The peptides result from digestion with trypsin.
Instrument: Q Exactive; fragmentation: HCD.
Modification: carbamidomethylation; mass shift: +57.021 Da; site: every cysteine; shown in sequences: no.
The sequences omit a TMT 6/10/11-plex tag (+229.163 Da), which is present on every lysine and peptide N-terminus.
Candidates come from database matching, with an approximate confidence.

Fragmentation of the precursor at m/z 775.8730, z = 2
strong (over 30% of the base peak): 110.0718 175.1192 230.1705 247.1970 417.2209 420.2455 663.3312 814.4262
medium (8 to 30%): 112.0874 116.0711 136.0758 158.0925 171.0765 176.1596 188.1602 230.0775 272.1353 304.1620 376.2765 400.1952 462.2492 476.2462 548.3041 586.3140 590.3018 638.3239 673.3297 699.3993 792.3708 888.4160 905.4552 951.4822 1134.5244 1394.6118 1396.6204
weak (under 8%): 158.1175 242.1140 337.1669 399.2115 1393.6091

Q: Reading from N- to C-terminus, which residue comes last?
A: That is arginine (R).

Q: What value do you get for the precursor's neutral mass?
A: (m/z − 1.00728) × 2 = 1549.731 Da.

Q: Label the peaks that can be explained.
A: 175.1192 [y1], 417.2209 [y3], 888.4160 [y7], 420.2455 [b1], 548.3041 [b2], 663.3312 [b3], 792.3708 [b4], 905.4552 [b5], 1134.5244 [b7], 158.0925 [y1-NH3], 272.1353 [y2-NH3], 399.2115 [y3-H2O], 400.1952 [y3-NH3], 230.0775 [internal ND], 112.0874 [immonium R-NH3], 230.1705 [tag ion]

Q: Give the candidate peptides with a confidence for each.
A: W[Trp->Kynurenin]QDELNDQNR - 90%